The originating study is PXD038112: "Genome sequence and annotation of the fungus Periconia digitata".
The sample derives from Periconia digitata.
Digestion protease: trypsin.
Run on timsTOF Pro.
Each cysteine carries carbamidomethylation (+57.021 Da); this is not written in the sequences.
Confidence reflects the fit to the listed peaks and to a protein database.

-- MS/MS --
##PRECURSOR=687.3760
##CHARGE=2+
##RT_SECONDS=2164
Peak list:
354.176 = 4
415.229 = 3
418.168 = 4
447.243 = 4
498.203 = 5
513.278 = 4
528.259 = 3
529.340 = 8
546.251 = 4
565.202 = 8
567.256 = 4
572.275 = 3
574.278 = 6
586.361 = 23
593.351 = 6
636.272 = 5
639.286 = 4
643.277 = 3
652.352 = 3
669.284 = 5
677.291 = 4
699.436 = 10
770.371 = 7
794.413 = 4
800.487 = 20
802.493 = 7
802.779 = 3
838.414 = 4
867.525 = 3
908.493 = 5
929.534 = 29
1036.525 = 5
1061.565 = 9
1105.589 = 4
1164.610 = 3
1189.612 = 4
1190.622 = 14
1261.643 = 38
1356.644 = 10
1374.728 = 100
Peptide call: ALEMETIGQILR - 90%
Molecular formula: C59H104N16O19S
Theoretical neutral mass: 1372.7384 Da
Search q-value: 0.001
Protein match: Sec63-domain-containing protein (PDIGIT_LOCUS2232, A0A9W4U6D7)
Residues: 795-806
Species: Periconia digitata
Order taken from the database: A1-L2, E3-M4, T6-I7, Q9-R12
Peak assignments:
y4: 529.340
y5: 586.361
b7-H2O: 770.371
y7: 800.487
y8: 929.534
y10: 1189.612